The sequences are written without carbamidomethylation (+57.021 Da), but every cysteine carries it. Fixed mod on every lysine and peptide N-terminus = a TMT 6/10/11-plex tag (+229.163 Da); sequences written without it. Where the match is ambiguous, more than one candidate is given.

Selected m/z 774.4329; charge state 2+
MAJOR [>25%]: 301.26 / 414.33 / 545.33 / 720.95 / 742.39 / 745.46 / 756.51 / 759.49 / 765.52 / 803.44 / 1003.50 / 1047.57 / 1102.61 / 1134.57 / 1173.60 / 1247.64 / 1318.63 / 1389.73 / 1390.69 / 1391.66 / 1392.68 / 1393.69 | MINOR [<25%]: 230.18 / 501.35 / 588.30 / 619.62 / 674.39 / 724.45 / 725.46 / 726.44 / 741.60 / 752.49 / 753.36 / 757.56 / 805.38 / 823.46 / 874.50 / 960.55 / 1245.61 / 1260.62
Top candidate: ALSSSQAEVASLR
Match confidence: 99%
Competing matches: n/a
Calculated monoisotopic mass: 1546.8518 Da; Explained intensity: 53%; Backbone bonds with an ion: 10 of 12; Precursor neutral mass: 1546.851 Da; Cleavage: one end was not made by the enzyme
Labelled peaks:
| m/z | ion |
|---|---|
| 301.26 | b(1) |
| 414.33 | b(2) |
| 501.35 | b(3) |
| 545.33 | y(5) |
| 588.30 | b(4) |
| 674.39 | y(6) |
| 745.46 | y(7) |
| 765.52 | p-H2O++ |
| 803.44 | b(6) |
| 874.50 | b(7) |
| 960.55 | y(9) |
| 1003.50 | b(8) |
| 1047.57 | y(10) |
| 1102.61 | b(9) |
| 1134.57 | y(11) |
| 1173.60 | b(10) |
| 1247.64 | y(12) |
| 1260.62 | b(11) |

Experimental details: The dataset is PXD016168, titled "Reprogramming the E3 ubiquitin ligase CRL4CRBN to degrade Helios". Origin (species): Homo sapiens. Conditions of this sample: run type: fraction series; strain: Jurkat; material: cells; health: T-cell acute lymphoblastic leukemia cell line; time: 4 hours; tmt channels: vehicle (DMSO) x3, ALV1 1 µM, ALV2 1 µM; fraction: 6. The protease here was trypsin. Setup: Orbitrap Fusion Lumos, CID. Fragments were measured at unit resolution, so match them within 0.5 m/z.